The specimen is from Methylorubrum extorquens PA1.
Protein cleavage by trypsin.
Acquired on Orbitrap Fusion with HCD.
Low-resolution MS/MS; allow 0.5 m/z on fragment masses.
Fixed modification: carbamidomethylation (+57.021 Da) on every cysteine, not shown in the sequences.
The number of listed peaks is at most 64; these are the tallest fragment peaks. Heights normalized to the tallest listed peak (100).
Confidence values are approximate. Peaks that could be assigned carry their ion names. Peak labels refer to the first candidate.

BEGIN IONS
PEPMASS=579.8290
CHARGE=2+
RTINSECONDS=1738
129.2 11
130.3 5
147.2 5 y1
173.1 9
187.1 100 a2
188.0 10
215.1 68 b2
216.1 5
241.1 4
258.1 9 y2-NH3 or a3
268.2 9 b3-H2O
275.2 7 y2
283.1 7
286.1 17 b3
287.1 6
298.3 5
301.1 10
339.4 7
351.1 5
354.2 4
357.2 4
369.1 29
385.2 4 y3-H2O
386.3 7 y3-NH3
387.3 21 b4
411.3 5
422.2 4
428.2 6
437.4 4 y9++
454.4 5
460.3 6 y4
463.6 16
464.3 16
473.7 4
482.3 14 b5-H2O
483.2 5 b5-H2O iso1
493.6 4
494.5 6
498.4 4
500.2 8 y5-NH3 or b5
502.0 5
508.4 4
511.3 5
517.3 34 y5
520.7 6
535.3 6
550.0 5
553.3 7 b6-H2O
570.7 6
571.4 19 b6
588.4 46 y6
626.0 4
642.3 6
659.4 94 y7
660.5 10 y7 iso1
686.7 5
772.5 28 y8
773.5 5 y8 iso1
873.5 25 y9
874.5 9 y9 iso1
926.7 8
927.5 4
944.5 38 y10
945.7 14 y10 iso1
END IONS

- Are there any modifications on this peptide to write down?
  No modifications to list.

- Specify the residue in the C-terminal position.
  That is lysine (K).

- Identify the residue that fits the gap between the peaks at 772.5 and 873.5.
  The spacing of 101.0 matches threonine (T), whose residue mass is 101.0.

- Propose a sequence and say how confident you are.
  TLATIAAGGQQK (very high)

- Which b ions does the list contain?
  b2, b3, b4 and b6.

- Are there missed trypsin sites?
  No.

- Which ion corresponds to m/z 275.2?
  For m/z 275.2, the assignment is y2: the last 2 residues (QK), charge 1+.